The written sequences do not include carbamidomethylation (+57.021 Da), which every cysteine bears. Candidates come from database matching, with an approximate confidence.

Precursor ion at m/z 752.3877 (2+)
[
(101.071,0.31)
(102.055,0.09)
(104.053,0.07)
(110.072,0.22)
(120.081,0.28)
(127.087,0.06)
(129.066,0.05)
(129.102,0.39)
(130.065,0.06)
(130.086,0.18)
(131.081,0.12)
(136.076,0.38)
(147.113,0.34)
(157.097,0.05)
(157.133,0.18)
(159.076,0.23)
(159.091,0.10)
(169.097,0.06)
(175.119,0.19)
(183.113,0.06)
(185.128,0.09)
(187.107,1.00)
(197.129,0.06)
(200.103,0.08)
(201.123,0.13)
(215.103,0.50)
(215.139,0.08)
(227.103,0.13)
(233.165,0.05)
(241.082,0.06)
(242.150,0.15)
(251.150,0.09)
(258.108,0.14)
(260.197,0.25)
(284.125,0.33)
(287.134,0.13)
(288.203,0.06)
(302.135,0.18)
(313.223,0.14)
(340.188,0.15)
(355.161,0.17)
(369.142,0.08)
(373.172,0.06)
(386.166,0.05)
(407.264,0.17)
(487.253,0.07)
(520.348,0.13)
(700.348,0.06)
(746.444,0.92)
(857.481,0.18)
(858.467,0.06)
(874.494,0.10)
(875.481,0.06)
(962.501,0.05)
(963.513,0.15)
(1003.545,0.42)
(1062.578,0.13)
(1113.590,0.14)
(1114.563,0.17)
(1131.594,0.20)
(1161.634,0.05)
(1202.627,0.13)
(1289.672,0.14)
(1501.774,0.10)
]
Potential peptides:
1. DVSAQEQPELFLK, very high, 99%
Elemental formula: C67H106N16O23
Theoretical neutral mass: 1502.7617 Da
Precursor mass error: -0.5 ppm
Backbone bonds with an ion: 10 of 12
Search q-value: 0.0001
Precursor neutral mass: 1502.761 Da
Ions assigned: imm. Q = 101.07, imm. E = 102.06, imm. F = 120.08, y1-H2O = 129.10, y1-NH3 = 130.09, int SA-CO = 131.08, y1 = 147.11, int SA = 159.08, a2 = 187.11, int AQ = 200.10, b2 = 215.10, int PE = 227.10, int QE = 258.11, y2 = 260.20, b3-H2O = 284.13, int SAQ = 287.13, b3 = 302.14, int PEL = 340.19, b4-H2O = 355.16, b4 = 373.17, int QEQ = 386.17, y3 = 407.26, int PELF = 487.25, y4 = 520.35, y6 = 746.44, y7-NH3 = 857.48, y7 = 874.49, y8 = 1003.55, y9-H2O = 1113.59, y9 = 1131.59, y10 = 1202.63, y11 = 1289.67

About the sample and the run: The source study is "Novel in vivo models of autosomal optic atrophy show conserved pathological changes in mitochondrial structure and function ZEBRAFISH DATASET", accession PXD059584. The sample comes from Danio rerio. Sample details: material: larval heads. Protease used: trypsin. The data come from Q Exactive. Where isotope peaks gave a fragment's charge, it was converted to its singly charged m/z.